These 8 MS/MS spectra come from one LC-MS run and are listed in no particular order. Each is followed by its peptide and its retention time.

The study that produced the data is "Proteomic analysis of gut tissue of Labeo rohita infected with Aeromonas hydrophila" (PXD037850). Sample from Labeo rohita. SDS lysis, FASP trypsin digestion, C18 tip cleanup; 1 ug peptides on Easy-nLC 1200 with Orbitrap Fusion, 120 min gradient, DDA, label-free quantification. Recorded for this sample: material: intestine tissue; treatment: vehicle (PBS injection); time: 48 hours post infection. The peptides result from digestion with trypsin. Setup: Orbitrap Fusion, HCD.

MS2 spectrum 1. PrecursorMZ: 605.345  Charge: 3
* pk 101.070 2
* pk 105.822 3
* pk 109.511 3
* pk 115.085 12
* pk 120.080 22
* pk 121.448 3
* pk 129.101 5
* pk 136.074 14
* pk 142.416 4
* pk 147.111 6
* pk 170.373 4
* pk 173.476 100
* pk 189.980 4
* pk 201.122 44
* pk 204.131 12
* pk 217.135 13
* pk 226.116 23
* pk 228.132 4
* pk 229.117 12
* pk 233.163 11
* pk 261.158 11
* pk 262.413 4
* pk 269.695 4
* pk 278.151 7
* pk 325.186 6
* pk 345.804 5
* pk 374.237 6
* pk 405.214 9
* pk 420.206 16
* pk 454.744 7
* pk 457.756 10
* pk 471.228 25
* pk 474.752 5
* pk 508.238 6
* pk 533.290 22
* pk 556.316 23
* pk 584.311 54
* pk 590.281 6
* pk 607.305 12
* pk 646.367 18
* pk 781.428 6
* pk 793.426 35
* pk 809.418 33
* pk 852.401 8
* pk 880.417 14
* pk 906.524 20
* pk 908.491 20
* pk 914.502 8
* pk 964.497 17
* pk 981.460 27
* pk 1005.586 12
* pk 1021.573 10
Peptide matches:
- RAENIPQVLFLITDGK: near certain, 99%
Interpreted peaks:
* pk 101.070 2 imm Q
* pk 105.822 3 none
* pk 109.511 3 none
* pk 115.085 12 none
* pk 120.080 22 imm F
* pk 121.448 3 none
* pk 129.101 5 y1-H2O
* pk 136.074 14 none
* pk 142.416 4 none
* pk 147.111 6 y1
* pk 170.373 4 none
* pk 173.476 100 none
* pk 189.980 4 none
* pk 201.122 44 none
* pk 204.131 12 y2
* pk 217.135 13 none
* pk 226.116 23 none
* pk 228.132 4 none
* pk 229.117 12 none
* pk 233.163 11 none
* pk 261.158 11 none
* pk 262.413 4 none
* pk 269.695 4 none
* pk 278.151 7 none
* pk 325.186 6 internal-NIP
* pk 345.804 5 none
* pk 374.237 6 none
* pk 405.214 9 b7++
* pk 420.206 16 y4
* pk 454.744 7 b8++
* pk 457.756 10 none
* pk 471.228 25 b4
* pk 474.752 5 none
* pk 508.238 6 none
* pk 533.290 22 y5
* pk 556.316 23 a5
* pk 584.311 54 b5
* pk 590.281 6 none
* pk 607.305 12 none
* pk 646.367 18 y6
* pk 781.428 6 a7
* pk 793.426 35 none
* pk 809.418 33 b7
* pk 852.401 8 none
* pk 880.417 14 none
* pk 906.524 20 y8
* pk 908.491 20 b8
* pk 914.502 8 none
* pk 964.497 17 none
* pk 981.460 27 none
* pk 1005.586 12 y9
* pk 1021.573 10 b9
Another precursor seems to contribute: DLTSWVTEMK (2+), giving 229.117 is b2 | 278.151 is y2 | 508.238 is y4 | 607.305 is y5 | 880.417 is y7 | 981.460 is y8
tR = 86.8 min

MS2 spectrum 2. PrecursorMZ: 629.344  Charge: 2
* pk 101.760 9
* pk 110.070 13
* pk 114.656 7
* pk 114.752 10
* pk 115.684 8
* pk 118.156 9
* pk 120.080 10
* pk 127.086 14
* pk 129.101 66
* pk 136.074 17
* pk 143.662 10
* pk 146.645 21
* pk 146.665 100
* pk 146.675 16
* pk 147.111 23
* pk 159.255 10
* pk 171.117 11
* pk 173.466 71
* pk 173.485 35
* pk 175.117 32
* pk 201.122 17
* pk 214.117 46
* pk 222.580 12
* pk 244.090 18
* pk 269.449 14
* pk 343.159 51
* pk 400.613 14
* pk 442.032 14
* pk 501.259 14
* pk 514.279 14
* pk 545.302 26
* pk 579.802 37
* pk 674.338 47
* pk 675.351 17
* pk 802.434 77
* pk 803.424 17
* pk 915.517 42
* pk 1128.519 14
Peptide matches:
- VNELKEELQR: near certain, 99%
Interpreted peaks:
* pk 101.760 9 none
* pk 110.070 13 none
* pk 114.656 7 none
* pk 114.752 10 none
* pk 115.684 8 none
* pk 118.156 9 none
* pk 120.080 10 none
* pk 127.086 14 none
* pk 129.101 66 none
* pk 136.074 17 none
* pk 143.662 10 none
* pk 146.645 21 none
* pk 146.665 100 none
* pk 146.675 16 none
* pk 147.111 23 none
* pk 159.255 10 none
* pk 171.117 11 none
* pk 173.466 71 none
* pk 173.485 35 none
* pk 175.117 32 y1
* pk 201.122 17 none
* pk 214.117 46 b2
* pk 222.580 12 none
* pk 244.090 18 none
* pk 269.449 14 none
* pk 343.159 51 b3
* pk 400.613 14 none
* pk 442.032 14 none
* pk 501.259 14 none
* pk 514.279 14 none
* pk 545.302 26 y4
* pk 579.802 37 y9++
* pk 674.338 47 y5
* pk 675.351 17 none
* pk 802.434 77 y6
* pk 803.424 17 none
* pk 915.517 42 y7
* pk 1128.519 14 none
tR = 35.3 min

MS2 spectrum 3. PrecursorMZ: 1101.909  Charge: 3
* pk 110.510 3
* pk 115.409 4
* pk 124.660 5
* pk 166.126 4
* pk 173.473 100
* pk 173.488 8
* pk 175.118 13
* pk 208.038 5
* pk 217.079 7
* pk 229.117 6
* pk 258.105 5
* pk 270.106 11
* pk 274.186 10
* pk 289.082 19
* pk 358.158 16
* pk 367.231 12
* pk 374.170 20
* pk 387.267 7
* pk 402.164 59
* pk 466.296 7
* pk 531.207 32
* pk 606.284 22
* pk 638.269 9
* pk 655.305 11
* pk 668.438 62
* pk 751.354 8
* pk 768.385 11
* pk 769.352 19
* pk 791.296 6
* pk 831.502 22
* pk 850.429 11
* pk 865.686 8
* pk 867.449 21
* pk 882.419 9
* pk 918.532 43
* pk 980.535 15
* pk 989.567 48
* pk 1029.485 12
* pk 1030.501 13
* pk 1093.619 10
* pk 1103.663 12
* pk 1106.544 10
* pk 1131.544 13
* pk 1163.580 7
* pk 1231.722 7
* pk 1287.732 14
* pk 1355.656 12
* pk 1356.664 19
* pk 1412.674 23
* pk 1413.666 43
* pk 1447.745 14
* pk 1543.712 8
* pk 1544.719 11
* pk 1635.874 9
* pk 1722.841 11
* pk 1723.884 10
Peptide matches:
- DTANPGVLVLLGC(+57.02)GTISSTC(+57.02)GQLASYPLALVR: near certain, 99%
Interpreted peaks:
* pk 110.510 3 none
* pk 115.409 4 none
* pk 124.660 5 none
* pk 166.126 4 none
* pk 173.473 100 none
* pk 173.488 8 none
* pk 175.118 13 y1
* pk 208.038 5 none
* pk 217.079 7 b2
* pk 229.117 6 none
* pk 258.105 5 none
* pk 270.106 11 b3-H2O
* pk 274.186 10 y2
* pk 289.082 19 none
* pk 358.158 16 none
* pk 367.231 12 internal-PGVL
* pk 374.170 20 none
* pk 387.267 7 y3
* pk 402.164 59 b4
* pk 466.296 7 internal-PGVLV
* pk 531.207 32 none
* pk 606.284 22 none
* pk 638.269 9 b7-NH3
* pk 655.305 11 b7
* pk 668.438 62 y6
* pk 751.354 8 b8-NH3
* pk 768.385 11 b8
* pk 769.352 19 none
* pk 791.296 6 none
* pk 831.502 22 y7
* pk 850.429 11 b9-NH3
* pk 865.686 8 none
* pk 867.449 21 b9
* pk 882.419 9 none
* pk 918.532 43 y8
* pk 980.535 15 b10
* pk 989.567 48 y9
* pk 1029.485 12 none
* pk 1030.501 13 none
* pk 1093.619 10 b11
* pk 1103.663 12 none
* pk 1106.544 10 none
* pk 1131.544 13 none
* pk 1163.580 7 none
* pk 1231.722 7 none
* pk 1287.732 14 y12
* pk 1355.656 12 none
* pk 1356.664 19 none
* pk 1412.674 23 none
* pk 1413.666 43 none
* pk 1447.745 14 y13
* pk 1543.712 8 none
* pk 1544.719 11 none
* pk 1635.874 9 none
* pk 1722.841 11 y16
* pk 1723.884 10 none
tR = 101.8 min

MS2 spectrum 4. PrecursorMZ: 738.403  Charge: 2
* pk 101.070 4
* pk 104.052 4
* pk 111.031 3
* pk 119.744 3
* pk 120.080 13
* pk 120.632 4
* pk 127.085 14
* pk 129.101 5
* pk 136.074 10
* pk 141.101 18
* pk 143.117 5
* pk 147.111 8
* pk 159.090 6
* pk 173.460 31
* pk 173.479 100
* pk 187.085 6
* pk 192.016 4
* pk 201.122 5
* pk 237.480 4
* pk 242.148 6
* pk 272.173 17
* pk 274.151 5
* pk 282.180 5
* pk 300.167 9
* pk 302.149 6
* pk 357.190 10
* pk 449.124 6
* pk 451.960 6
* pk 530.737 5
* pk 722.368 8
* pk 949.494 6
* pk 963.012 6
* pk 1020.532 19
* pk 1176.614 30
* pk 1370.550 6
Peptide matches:
- LWGVANILTTMEK: near certain, 99%
Interpreted peaks:
* pk 101.070 4 none
* pk 104.052 4 imm M
* pk 111.031 3 none
* pk 119.744 3 none
* pk 120.080 13 none
* pk 120.632 4 none
* pk 127.085 14 none
* pk 129.101 5 y1-H2O
* pk 136.074 10 none
* pk 141.101 18 none
* pk 143.117 5 none
* pk 147.111 8 y1
* pk 159.090 6 imm W
* pk 173.460 31 none
* pk 173.479 100 none
* pk 187.085 6 none
* pk 192.016 4 none
* pk 201.122 5 none
* pk 237.480 4 none
* pk 242.148 6 none
* pk 272.173 17 a2
* pk 274.151 5 none
* pk 282.180 5 none
* pk 300.167 9 b2
* pk 302.149 6 none
* pk 357.190 10 b3
* pk 449.124 6 none
* pk 451.960 6 none
* pk 530.737 5 none
* pk 722.368 8 y6
* pk 949.494 6 y8
* pk 963.012 6 none
* pk 1020.532 19 y9
* pk 1176.614 30 y11
* pk 1370.550 6 none
tR = 94.8 min

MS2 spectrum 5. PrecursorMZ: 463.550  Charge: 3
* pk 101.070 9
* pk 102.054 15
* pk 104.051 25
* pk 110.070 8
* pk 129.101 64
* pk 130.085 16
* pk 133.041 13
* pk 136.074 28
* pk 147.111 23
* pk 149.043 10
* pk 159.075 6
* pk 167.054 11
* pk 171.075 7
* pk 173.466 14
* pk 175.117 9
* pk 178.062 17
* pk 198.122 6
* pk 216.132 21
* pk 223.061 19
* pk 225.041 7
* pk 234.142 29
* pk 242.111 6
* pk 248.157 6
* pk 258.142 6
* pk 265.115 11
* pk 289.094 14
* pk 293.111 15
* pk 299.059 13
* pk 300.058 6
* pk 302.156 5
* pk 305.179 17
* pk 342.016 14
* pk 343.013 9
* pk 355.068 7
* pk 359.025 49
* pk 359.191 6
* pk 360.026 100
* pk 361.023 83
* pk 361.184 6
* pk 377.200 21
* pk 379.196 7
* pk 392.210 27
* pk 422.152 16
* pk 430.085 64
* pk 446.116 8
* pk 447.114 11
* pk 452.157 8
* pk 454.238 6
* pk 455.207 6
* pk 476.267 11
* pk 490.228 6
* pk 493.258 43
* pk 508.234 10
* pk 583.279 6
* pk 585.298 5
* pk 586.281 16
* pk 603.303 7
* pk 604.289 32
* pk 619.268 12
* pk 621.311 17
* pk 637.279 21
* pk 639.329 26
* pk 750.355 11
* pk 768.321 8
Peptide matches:
- SKYEEMQTSASK: near certain, 99%
Interpreted peaks:
* pk 101.070 9 imm Q
* pk 102.054 15 imm E
* pk 104.051 25 imm M
* pk 110.070 8 none
* pk 129.101 64 y1-H2O
* pk 130.085 16 y1-NH3
* pk 133.041 13 none
* pk 136.074 28 imm Y
* pk 147.111 23 y1
* pk 149.043 10 none
* pk 159.075 6 none
* pk 167.054 11 none
* pk 171.075 7 none
* pk 173.466 14 none
* pk 175.117 9 none
* pk 178.062 17 none
* pk 198.122 6 b2-H2O
* pk 216.132 21 b2
* pk 223.061 19 none
* pk 225.041 7 none
* pk 234.142 29 y2
* pk 242.111 6 none
* pk 248.157 6 none
* pk 258.142 6 none
* pk 265.115 11 none
* pk 289.094 14 none
* pk 293.111 15 none
* pk 299.059 13 none
* pk 300.058 6 none
* pk 302.156 5 y6-H2O++
* pk 305.179 17 y3
* pk 342.016 14 none
* pk 343.013 9 none
* pk 355.068 7 none
* pk 359.025 49 none
* pk 359.191 6 none
* pk 360.026 100 none
* pk 361.023 83 none
* pk 361.184 6 b3-H2O
* pk 377.200 21 none
* pk 379.196 7 b3
* pk 392.210 27 y4
* pk 422.152 16 internal-YEE
* pk 430.085 64 none
* pk 446.116 8 none
* pk 447.114 11 none
* pk 452.157 8 none
* pk 454.238 6 none
* pk 455.207 6 none
* pk 476.267 11 none
* pk 490.228 6 b4-H2O
* pk 493.258 43 y5
* pk 508.234 10 b4
* pk 583.279 6 none
* pk 585.298 5 none
* pk 586.281 16 none
* pk 603.303 7 y6-H2O
* pk 604.289 32 y6-NH3
* pk 619.268 12 b5-H2O
* pk 621.311 17 y6
* pk 637.279 21 b5
* pk 639.329 26 none
* pk 750.355 11 none
* pk 768.321 8 b6
Another precursor seems to contribute: C(+57.02)QYVTEK (2+), giving 289.094 is b2 | 377.200 is y3 | 452.157 is b3 | 476.267 is y4 | 639.329 is y5
tR = 21.9 min

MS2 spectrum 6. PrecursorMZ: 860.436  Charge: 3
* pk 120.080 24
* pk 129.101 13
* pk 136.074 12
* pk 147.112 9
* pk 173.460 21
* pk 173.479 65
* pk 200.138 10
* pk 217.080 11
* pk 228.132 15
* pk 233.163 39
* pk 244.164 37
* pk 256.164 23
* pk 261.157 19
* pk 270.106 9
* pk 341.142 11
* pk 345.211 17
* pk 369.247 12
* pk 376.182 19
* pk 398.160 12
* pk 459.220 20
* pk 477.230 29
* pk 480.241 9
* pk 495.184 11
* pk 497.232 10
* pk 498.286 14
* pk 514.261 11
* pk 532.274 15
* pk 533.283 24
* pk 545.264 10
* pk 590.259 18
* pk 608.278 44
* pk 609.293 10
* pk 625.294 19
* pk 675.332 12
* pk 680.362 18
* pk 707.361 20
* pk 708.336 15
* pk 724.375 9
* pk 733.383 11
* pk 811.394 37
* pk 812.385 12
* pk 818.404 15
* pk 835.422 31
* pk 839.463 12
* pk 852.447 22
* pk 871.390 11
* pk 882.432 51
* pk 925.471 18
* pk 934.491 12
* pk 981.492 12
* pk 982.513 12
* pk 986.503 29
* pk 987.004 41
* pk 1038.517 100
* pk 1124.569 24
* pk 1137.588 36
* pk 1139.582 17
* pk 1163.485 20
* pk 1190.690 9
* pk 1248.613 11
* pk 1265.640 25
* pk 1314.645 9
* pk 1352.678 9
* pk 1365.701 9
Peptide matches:
- FIDTMPIGPDQVQVGVAMFSTTPK: near certain, 99%
Interpreted peaks:
* pk 120.080 24 imm F
* pk 129.101 13 y1-H2O
* pk 136.074 12 none
* pk 147.112 9 y1
* pk 173.460 21 none
* pk 173.479 65 none
* pk 200.138 10 internal-QV-CO
* pk 217.080 11 internal-DT
* pk 228.132 15 internal-QV
* pk 233.163 39 a2
* pk 244.164 37 y2
* pk 256.164 23 internal-VGV
* pk 261.157 19 b2
* pk 270.106 9 internal-GPD
* pk 341.142 11 internal-PDQ
* pk 345.211 17 y3
* pk 369.247 12 none
* pk 376.182 19 b3
* pk 398.160 12 none
* pk 459.220 20 b4-H2O
* pk 477.230 29 b4
* pk 480.241 9 internal-PIGPD
* pk 495.184 11 none
* pk 497.232 10 none
* pk 498.286 14 none
* pk 514.261 11 none
* pk 532.274 15 none
* pk 533.283 24 y5
* pk 545.264 10 none
* pk 590.259 18 b5-H2O
* pk 608.278 44 b5
* pk 609.293 10 none
* pk 625.294 19 none
* pk 675.332 12 none
* pk 680.362 18 y6
* pk 707.361 20 none
* pk 708.336 15 none
* pk 724.375 9 none
* pk 733.383 11 none
* pk 811.394 37 y7
* pk 812.385 12 none
* pk 818.404 15 b7
* pk 835.422 31 none
* pk 839.463 12 none
* pk 852.447 22 none
* pk 871.390 11 none
* pk 882.432 51 y8
* pk 925.471 18 none
* pk 934.491 12 none
* pk 981.492 12 y9
* pk 982.513 12 none
* pk 986.503 29 y19++
* pk 987.004 41 y19++ iso1
* pk 1038.517 100 y10
* pk 1124.569 24 none
* pk 1137.588 36 y11
* pk 1139.582 17 none
* pk 1163.485 20 none
* pk 1190.690 9 none
* pk 1248.613 11 y12-NH3
* pk 1265.640 25 y12
* pk 1314.645 9 b12
* pk 1352.678 9 none
* pk 1365.701 9 none
tR = 96.8 min

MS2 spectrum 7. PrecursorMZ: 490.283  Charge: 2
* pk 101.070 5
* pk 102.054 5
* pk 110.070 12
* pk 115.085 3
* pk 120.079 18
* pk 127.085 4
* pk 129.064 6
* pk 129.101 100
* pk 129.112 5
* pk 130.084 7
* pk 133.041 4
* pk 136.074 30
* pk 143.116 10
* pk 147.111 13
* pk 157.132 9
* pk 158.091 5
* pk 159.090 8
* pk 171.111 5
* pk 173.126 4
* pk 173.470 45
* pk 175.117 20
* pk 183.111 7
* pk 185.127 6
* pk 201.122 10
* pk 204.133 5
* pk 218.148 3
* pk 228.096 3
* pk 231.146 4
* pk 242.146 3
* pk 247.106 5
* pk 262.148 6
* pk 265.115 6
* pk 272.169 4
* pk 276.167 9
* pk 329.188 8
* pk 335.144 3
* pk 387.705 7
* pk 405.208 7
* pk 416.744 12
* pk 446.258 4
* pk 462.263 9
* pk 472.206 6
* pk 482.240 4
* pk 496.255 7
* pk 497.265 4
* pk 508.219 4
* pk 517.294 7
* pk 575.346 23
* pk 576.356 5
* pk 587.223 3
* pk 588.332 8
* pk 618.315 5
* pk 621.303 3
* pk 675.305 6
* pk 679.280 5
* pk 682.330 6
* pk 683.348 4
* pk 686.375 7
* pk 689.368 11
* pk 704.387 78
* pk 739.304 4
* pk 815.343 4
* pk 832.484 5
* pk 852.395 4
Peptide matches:
- FKELSTVR: near certain, 99%
Interpreted peaks:
* pk 101.070 5 none
* pk 102.054 5 imm E
* pk 110.070 12 none
* pk 115.085 3 none
* pk 120.079 18 imm F
* pk 127.085 4 none
* pk 129.064 6 none
* pk 129.101 100 none
* pk 129.112 5 imm R
* pk 130.084 7 none
* pk 133.041 4 none
* pk 136.074 30 none
* pk 143.116 10 none
* pk 147.111 13 none
* pk 157.132 9 none
* pk 158.091 5 y1-NH3
* pk 159.090 8 none
* pk 171.111 5 none
* pk 173.126 4 none
* pk 173.470 45 none
* pk 175.117 20 y1
* pk 183.111 7 none
* pk 185.127 6 none
* pk 201.122 10 none
* pk 204.133 5 none
* pk 218.148 3 none
* pk 228.096 3 none
* pk 231.146 4 none
* pk 242.146 3 none
* pk 247.106 5 none
* pk 262.148 6 none
* pk 265.115 6 none
* pk 272.169 4 none
* pk 276.167 9 b2
* pk 329.188 8 none
* pk 335.144 3 none
* pk 387.705 7 none
* pk 405.208 7 b3
* pk 416.744 12 y7++
* pk 446.258 4 none
* pk 462.263 9 y4
* pk 472.206 6 none
* pk 482.240 4 none
* pk 496.255 7 none
* pk 497.265 4 none
* pk 508.219 4 none
* pk 517.294 7 none
* pk 575.346 23 y5
* pk 576.356 5 none
* pk 587.223 3 none
* pk 588.332 8 none
* pk 618.315 5 none
* pk 621.303 3 none
* pk 675.305 6 none
* pk 679.280 5 none
* pk 682.330 6 none
* pk 683.348 4 none
* pk 686.375 7 y6-H2O
* pk 689.368 11 none
* pk 704.387 78 y6
* pk 739.304 4 none
* pk 815.343 4 none
* pk 832.484 5 y7
* pk 852.395 4 none
tR = 30.0 min

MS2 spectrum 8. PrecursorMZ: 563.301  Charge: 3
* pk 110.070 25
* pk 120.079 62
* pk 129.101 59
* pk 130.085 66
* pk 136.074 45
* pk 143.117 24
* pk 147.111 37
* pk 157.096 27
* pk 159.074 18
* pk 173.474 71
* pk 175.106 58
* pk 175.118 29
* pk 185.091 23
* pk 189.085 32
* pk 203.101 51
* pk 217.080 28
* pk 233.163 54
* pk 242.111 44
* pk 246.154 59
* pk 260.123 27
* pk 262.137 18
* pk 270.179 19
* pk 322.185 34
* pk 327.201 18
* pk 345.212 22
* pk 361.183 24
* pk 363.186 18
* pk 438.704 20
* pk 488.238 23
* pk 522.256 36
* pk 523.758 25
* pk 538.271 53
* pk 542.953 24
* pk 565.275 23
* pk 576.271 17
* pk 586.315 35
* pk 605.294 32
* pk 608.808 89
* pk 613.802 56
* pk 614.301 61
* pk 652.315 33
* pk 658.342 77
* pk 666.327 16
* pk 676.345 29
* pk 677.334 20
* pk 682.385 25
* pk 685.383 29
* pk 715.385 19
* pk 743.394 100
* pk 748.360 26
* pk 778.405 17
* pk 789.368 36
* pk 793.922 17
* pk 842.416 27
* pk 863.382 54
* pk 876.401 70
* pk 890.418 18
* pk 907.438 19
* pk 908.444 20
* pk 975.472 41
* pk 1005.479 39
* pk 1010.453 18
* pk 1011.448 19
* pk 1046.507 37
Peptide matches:
- TTGLVGLAVSHNPHER: near certain, 99%
Interpreted peaks:
* pk 110.070 25 imm H
* pk 120.079 62 none
* pk 129.101 59 none
* pk 130.085 66 none
* pk 136.074 45 none
* pk 143.117 24 none
* pk 147.111 37 none
* pk 157.096 27 none
* pk 159.074 18 none
* pk 173.474 71 none
* pk 175.106 58 a2
* pk 175.118 29 y1
* pk 185.091 23 b2-H2O
* pk 189.085 32 none
* pk 203.101 51 b2
* pk 217.080 28 none
* pk 233.163 54 none
* pk 242.111 44 b3-H2O
* pk 246.154 59 none
* pk 260.123 27 b3
* pk 262.137 18 none
* pk 270.179 19 internal-GLV
* pk 322.185 34 none
* pk 327.201 18 internal-GLVG
* pk 345.212 22 none
* pk 361.183 24 none
* pk 363.186 18 none
* pk 438.704 20 y7++
* pk 488.238 23 y8++
* pk 522.256 36 none
* pk 523.758 25 y9++
* pk 538.271 53 y4
* pk 542.953 24 none
* pk 565.275 23 none
* pk 576.271 17 none
* pk 586.315 35 none
* pk 605.294 32 none
* pk 608.808 89 y11++
* pk 613.802 56 none
* pk 614.301 61 none
* pk 652.315 33 y5
* pk 658.342 77 y12++
* pk 666.327 16 none
* pk 676.345 29 none
* pk 677.334 20 none
* pk 682.385 25 none
* pk 685.383 29 none
* pk 715.385 19 none
* pk 743.394 100 y14++
* pk 748.360 26 none
* pk 778.405 17 none
* pk 789.368 36 y6
* pk 793.922 17 y15++
* pk 842.416 27 none
* pk 863.382 54 none
* pk 876.401 70 y7
* pk 890.418 18 none
* pk 907.438 19 none
* pk 908.444 20 none
* pk 975.472 41 y8
* pk 1005.479 39 none
* pk 1010.453 18 none
* pk 1011.448 19 none
* pk 1046.507 37 y9
tR = 40.7 min